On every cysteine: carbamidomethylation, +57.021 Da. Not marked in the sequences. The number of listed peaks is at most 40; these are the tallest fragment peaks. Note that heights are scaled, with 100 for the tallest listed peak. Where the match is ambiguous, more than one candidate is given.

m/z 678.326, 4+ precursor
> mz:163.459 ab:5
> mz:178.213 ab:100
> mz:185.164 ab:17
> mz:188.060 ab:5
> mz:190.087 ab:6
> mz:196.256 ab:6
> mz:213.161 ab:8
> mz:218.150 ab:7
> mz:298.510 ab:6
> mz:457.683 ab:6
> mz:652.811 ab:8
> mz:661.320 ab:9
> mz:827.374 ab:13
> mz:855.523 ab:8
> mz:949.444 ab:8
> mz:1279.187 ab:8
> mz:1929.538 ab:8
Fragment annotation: 218.150 [y2] | 652.811 [y11++] | 827.374 [y14++] | 213.161 [b2] | 185.164 [a2]
Putative peptide: VIECDVVK[+114.0429]DYAFVHMEKEADAK
Confidence: 0.55
Not ruled out: none of these (0.45)

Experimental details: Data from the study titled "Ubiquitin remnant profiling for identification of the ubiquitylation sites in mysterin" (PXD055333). The sample analysed here came from Homo sapiens. Sample details: strain: HEK293T; material: cells; genotype: mysterin RING finger and RZ finger mutant (H4014N/H4509A) overexpression; extract: K-ε-GG ubiquitin remnant peptide enrichment. The sample was digested using trypsin. Measured on Orbitrap Fusion Lumos (HCD).